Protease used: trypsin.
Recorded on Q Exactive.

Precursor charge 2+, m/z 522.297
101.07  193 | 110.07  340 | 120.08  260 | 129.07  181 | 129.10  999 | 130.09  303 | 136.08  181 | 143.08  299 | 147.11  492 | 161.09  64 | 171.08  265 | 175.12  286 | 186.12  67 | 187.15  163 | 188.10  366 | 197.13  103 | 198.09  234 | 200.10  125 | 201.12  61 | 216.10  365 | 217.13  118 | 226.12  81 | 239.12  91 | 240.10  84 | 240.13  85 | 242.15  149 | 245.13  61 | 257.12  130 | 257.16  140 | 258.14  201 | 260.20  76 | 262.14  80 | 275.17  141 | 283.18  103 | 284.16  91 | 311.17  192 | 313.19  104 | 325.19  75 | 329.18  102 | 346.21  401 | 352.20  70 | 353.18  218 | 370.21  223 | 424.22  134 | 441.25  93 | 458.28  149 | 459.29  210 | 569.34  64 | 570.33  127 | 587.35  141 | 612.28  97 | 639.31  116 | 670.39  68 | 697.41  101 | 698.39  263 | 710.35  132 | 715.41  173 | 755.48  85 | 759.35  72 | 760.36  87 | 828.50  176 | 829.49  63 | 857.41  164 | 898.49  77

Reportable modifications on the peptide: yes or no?
No, none.

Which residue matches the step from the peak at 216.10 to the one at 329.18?
Peak-to-peak difference 113.08; matches leucine or isoleucine (L/I), residue mass 113.08.

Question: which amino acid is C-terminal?
Residue: lysine (K).

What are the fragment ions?
y1 at 147.11; y2 at 275.17; y3 at 346.21; y4 at 459.29; y5 at 587.35; y6 at 715.41; y7 at 828.50; b2 at 216.10; b3 at 329.18; b6 at 698.39; y1-H2O at 129.10; y1-NH3 at 130.09; y2-H2O at 257.16; y2-NH3 at 258.14; y5-NH3 at 570.33; b2-H2O at 198.09; b3-H2O at 311.17; a2 at 188.10; a6 at 670.39; int. QIA at 313.19; int. LQQ at 370.21; int. QQIA at 441.25; imm Q at 101.07

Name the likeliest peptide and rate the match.
NTLQQIAQK
Estimated probability: 99%

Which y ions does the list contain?
y1, y2, y3, y4, y5, y6 and y7.

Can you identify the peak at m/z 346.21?
At m/z 346.21 the ion is y3, which denotes the last 3 residues (AQK), charge 1+.